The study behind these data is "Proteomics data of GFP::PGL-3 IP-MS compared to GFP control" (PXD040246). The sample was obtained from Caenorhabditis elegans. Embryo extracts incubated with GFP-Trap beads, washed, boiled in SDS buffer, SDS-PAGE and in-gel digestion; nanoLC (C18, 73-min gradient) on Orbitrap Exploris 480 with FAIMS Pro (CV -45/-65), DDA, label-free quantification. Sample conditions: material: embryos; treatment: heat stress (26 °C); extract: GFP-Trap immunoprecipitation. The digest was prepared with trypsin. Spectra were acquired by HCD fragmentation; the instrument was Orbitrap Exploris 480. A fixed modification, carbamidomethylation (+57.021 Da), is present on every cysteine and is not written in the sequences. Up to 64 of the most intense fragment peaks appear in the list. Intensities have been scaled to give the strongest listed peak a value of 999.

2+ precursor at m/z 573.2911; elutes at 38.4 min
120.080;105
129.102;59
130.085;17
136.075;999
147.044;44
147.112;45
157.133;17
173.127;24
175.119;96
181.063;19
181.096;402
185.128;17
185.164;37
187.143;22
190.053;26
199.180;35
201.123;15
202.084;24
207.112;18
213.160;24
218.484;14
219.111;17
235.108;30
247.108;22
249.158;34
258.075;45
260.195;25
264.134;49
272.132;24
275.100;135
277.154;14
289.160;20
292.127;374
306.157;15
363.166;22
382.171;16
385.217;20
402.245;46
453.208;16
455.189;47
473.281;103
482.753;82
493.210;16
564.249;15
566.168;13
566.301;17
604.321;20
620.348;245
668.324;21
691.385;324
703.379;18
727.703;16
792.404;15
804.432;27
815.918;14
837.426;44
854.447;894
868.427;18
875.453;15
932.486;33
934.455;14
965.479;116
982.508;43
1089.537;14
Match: YQYAFALNR
Estimated probability: 99%
Runners-up: none
Molecular formula: C54H76N14O14
Monoisotopic mass: 1144.5665 Da
Matched intensity: 74%
Backbone bonds with an ion: 8 of 8
Order taken from the database: none
Marked peaks:
120.080;105 "imm F"
129.102;59 "n/a"
130.085;17 "n/a"
136.075;999 "imm Y"
147.044;44 "n/a"
147.112;45 "n/a"
157.133;17 "internal AL-CO"
173.127;24 "n/a"
175.119;96 "y1"
181.063;19 "n/a"
181.096;402 "n/a"
185.128;17 "internal AL"
185.164;37 "n/a"
187.143;22 "n/a"
190.053;26 "n/a"
199.180;35 "n/a"
201.123;15 "n/a"
202.084;24 "n/a"
207.112;18 "internal YA-CO"
213.160;24 "n/a"
218.484;14 "n/a"
219.111;17 "internal AF"
235.108;30 "internal YA"
247.108;22 "n/a"
249.158;34 "n/a"
258.075;45 "n/a"
260.195;25 "n/a"
264.134;49 "a2"
272.132;24 "y2-NH3"
275.100;135 "b2-NH3"
277.154;14 "n/a"
289.160;20 "y2"
292.127;374 "b2"
306.157;15 "n/a"
363.166;22 "internal QYA"
382.171;16 "internal YAF"
385.217;20 "y3-NH3"
402.245;46 "y3"
453.208;16 "internal YAFA"
455.189;47 "b3"
473.281;103 "y4"
482.753;82 "n/a"
493.210;16 "n/a"
564.249;15 "n/a"
566.168;13 "n/a"
566.301;17 "n/a"
604.321;20 "n/a"
620.348;245 "y5"
668.324;21 "n/a"
691.385;324 "y6"
703.379;18 "n/a"
727.703;16 "n/a"
792.404;15 "n/a"
804.432;27 "n/a"
815.918;14 "n/a"
837.426;44 "y7-NH3"
854.447;894 "y7"
868.427;18 "n/a"
875.453;15 "n/a"
932.486;33 "n/a"
934.455;14 "n/a"
965.479;116 "y8-NH3"
982.508;43 "y8"
1089.537;14 "n/a"